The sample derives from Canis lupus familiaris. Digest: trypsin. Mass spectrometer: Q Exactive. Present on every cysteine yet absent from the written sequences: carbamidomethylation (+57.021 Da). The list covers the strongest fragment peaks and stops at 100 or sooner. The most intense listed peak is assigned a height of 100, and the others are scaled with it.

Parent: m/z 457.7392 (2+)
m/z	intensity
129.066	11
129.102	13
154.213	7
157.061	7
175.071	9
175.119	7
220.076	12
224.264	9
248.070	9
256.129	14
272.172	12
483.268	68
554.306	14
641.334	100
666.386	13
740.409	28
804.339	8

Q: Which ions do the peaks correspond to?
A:
b2-H2O	157.06
b2	175.07
y1	175.12
b3-H2O	256.13
y2	272.17
y4	483.27
y5	554.31
y6	641.33
y7	740.41

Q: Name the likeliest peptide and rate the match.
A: SSVSAPNPR (99%)

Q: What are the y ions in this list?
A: y1, y2, y4, y5, y6 and y7.

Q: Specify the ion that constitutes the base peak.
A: m/z 641.334 is identified as y6, representing the last 6 residues (SAPNPR), charge 1+.

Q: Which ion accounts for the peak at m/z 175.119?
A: The signal at m/z 175.119 corresponds to y1, namely the last residue (R), charge 1+.